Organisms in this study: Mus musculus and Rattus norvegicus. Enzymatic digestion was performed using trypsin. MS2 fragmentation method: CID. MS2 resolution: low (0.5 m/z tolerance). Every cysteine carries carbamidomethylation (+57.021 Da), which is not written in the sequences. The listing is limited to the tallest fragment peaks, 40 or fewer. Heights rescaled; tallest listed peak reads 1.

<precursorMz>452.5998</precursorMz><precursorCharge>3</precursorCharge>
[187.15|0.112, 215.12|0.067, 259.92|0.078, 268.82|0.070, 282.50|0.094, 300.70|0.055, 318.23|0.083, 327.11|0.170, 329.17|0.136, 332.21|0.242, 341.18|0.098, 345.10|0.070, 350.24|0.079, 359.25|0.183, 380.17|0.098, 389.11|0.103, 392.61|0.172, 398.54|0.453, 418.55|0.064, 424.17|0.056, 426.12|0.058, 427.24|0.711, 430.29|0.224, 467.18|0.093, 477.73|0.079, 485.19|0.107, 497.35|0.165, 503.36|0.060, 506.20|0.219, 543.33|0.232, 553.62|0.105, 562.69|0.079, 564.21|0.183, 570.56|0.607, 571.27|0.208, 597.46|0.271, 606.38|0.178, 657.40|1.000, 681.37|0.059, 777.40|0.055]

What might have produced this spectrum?
GSSLGTPVNLAVLK [0.99]

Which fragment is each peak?
b7^2 300.70 | b4-H2O 327.11 | y6^2 329.17 | y3-H2O or b8-H2O^2 341.18 | b4 345.10 | b8^2 350.24 | y3 359.25 | b9-H2O^2 398.54 | y8^2 427.24 | y4 430.29 | y9^2 477.73 | b6-H2O 485.19 | y10-H2O^2 497.35 | b6 503.36 | y10^2 506.20 | y5 543.33 | y12^2 606.38 | y6 657.40 | b8-H2O 681.37

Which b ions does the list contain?
b4, b6, b7 and b8.

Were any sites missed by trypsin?
No missed sites.

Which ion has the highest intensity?
The peak at m/z 657.40 is the ion y6, which here means the last 6 residues (NLAVLK), charge 1+.

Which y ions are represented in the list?
y3, y4, y5, y6, y8, y9, y10 and y12.